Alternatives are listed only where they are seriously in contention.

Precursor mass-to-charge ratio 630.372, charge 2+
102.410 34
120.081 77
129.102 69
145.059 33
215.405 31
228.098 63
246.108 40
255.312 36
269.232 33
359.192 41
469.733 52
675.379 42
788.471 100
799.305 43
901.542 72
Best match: SSALILATGWLK
Reliability: probable
Chemical formula: C59H98N14O16; Calculated monoisotopic mass: 1258.7285 Da; Explained intensity: 56%; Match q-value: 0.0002; From protein: Uncharacterized protein (Fjoh_2689, A5FGF4); Residues: 33-44; Measured neutral mass: 1258.729 Da
Fragment ions:
129.102,y1-H2O
228.098,b3-H2O
246.108,b3
359.192,b4
675.379,y6
788.471,y7
901.542,y8

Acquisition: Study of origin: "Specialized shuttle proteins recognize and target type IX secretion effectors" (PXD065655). This sample is of Flavobacterium johnsoniae origin. Experimental condition: strain: CJ1827 (streptomycin-resistant derivative of ATCC 17061); material: cell lysate; medium: Casitone Yeast Extract (CYE); extract: anti-GFP co-immunoprecipitation after DSSO cross-linking. Digestion of the proteins employed trypsin. Mass spectrometer used: Q Exactive Plus. Fragment peaks have been charge-reduced to 1+ wherever their charge could be determined.